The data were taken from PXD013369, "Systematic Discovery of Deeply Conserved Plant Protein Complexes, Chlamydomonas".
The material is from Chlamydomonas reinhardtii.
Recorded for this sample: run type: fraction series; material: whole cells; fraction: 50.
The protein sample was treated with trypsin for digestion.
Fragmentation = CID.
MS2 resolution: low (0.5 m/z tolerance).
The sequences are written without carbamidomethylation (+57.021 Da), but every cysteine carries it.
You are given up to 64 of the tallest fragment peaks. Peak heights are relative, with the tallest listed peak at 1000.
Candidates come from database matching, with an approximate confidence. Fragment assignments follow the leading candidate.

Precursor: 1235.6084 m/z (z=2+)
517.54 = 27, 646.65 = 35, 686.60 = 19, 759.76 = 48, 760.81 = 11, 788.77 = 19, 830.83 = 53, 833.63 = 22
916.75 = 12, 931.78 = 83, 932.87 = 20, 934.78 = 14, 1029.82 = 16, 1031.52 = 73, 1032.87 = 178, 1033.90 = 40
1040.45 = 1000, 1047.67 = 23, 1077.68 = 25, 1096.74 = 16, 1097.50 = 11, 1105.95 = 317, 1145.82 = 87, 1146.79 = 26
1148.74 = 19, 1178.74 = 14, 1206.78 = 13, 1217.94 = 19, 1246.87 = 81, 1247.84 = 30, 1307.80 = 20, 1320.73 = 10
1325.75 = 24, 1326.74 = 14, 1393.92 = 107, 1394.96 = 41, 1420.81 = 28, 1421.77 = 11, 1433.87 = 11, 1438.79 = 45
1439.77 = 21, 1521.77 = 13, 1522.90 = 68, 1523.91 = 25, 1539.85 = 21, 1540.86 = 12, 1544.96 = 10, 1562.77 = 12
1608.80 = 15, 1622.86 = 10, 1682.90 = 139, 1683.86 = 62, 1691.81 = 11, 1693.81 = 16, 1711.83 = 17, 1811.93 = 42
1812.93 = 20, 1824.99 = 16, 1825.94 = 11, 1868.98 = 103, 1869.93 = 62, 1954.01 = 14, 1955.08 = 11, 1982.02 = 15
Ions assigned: 517.54 -> y4, 646.65 -> y5, 759.76 -> y6, 760.81 -> y6 M+1, 830.83 -> y7, 931.78 -> y8, 932.87 -> y8 M+1, 1032.87 -> y9, 1033.90 -> y9 M+1, 1040.45 -> y18 2+, 1077.68 -> b9, 1105.95 -> y19 2+, 1145.82 -> y10, 1146.79 -> y10 M+1, 1246.87 -> y11, 1247.84 -> y11 M+1, 1307.80 -> b11-H2O, 1325.75 -> b11, 1326.74 -> b11 M+1, 1393.92 -> y12, 1394.96 -> y12 M+1, 1420.81 -> b12-H2O, 1421.77 -> b12-H2O M+1, 1438.79 -> b12, 1439.77 -> b12 M+1, 1539.85 -> b13, 1540.86 -> b13 M+1, 1682.90 -> y14, 1683.86 -> y14 M+1, 1811.93 -> y15, 1812.93 -> y15 M+1, 1868.98 -> y16, 1869.93 -> y16 M+1
Likeliest peptide: FLMPLGECEFTLTTALEELQK [90%]
Modifications: only the fixed ones
Elemental formula: C111H176N24O35S2
Error: -6.0 ppm
Share of listed intensity explained: 83%
Bond coverage: 14 of 20
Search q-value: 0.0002
Taxon: Chlamydomonas reinhardtii